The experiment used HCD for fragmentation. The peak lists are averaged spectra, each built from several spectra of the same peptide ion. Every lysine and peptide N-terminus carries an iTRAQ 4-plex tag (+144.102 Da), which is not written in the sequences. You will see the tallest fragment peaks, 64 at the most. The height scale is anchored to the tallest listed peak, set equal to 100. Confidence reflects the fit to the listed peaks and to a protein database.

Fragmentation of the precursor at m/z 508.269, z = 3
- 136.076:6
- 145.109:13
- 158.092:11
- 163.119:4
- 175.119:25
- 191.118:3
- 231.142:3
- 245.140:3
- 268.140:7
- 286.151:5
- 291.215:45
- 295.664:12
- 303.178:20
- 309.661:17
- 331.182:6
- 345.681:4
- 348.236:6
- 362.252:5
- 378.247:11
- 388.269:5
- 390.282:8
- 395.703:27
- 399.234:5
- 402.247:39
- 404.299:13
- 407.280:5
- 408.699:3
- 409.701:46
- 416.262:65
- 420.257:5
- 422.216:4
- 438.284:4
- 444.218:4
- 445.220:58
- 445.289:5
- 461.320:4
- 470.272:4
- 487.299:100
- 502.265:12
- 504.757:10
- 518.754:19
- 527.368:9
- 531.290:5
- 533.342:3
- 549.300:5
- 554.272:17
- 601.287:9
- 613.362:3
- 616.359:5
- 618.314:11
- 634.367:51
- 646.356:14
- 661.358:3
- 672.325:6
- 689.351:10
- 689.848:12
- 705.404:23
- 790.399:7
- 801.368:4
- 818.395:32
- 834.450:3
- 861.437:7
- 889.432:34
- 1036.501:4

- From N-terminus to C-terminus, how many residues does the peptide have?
  Residue count: 13.

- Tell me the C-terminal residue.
  That is arginine (R).

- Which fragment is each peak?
  y1 +R = 175.119, y3 +GA = 303.178, y4 +I = 416.262, y5 +A = 487.299, y6 +F = 634.367, y7 +A = 705.404, y8 +E = 834.450, b3(2+) +MRG = 245.140, b4 +E = 618.314, b4(2+) = 309.661, b5 +A = 689.351, b6 +E = 818.395, b6(2+) = 409.701, b7 +A = 889.432, b7(2+) = 445.220, b8 +F = 1036.501, b8(2+) = 518.754, b9(2+) +A = 554.272, y1-17 = 158.092, y3-17 = 286.151, y4-17 = 399.234, y5-17 = 470.272, b4-17 = 601.287, b5-17 = 672.325, b6-17 = 801.368, a5 = 661.358, a6 = 790.399, a7 = 861.437, prec-18(3+) = 502.265, intact tag = 145.109

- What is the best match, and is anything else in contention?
  MRGEAEAFAIGAR (99%)

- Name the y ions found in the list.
  y1, y3, y4, y5, y6, y7 and y8.

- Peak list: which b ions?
  b3, b4, b5, b6, b7, b8 and b9.

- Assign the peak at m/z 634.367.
  The identity of the m/z 634.367 peak is y6: the last 6 residues (FAIGAR), charge 1+.